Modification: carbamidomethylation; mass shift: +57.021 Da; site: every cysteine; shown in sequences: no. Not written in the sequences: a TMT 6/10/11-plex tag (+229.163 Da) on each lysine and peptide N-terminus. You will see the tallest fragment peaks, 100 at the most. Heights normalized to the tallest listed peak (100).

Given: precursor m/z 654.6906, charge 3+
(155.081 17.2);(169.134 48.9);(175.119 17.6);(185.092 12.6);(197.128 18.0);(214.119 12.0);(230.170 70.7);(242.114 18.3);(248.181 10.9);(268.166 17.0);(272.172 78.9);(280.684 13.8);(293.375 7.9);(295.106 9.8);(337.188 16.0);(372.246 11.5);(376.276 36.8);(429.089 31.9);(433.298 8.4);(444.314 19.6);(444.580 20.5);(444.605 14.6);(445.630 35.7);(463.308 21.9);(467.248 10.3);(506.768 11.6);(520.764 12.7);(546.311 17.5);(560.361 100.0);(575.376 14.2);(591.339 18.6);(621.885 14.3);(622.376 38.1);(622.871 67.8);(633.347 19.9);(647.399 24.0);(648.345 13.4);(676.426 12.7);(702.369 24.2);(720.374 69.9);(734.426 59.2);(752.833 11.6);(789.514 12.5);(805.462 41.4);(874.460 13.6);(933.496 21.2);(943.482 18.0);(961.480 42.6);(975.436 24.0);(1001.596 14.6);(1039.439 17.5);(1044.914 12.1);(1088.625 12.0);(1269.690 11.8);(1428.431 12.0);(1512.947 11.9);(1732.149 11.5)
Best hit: AASSSSPGSPVASSPSK
Confidence: near certain
Modified residues: only the fixed ones
Elemental formula: C77[13C]8H142N20[15N]2O30
Error: +1.4 ppm
Protein: Golgi brefeldin A resistant guanine nucleotide exchange factor 1 (Gbf1, F1M8X9)
Matched peaks: y3 = 560.361 | y3-17^2 = 272.172 | tag ion = 230.170 | b6 = 720.374 | y5 = 734.426 | PV-28 internal = 169.134 | b9 = 961.480 | y6 = 805.462 | y1 = 376.276 | b6-18 = 702.369 | y4 = 647.399 | y2 = 463.308 | b5 = 633.347 | SPG internal = 242.114 | PV internal = 197.128 | b4 = 546.311 | PG internal = 155.081 | PVA internal = 268.166 | y8 = 1001.596 | y3^2 = 280.684 | SP internal = 185.092 | y9 = 1088.625 | b2 = 372.246

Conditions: The sample was sourced from Rattus norvegicus. Experimental condition: strain: INS-1E; material: cell lysate; medium: Krebs-Ringer bicarbonate HEPES buffer; multiplexed conditions: high glucose 16.7 mM and low glucose 2.5 mM at 5, 30 and 60 min. The enzyme used for digestion was trypsin. Note that the instrument was LTQ Orbitrap Elite.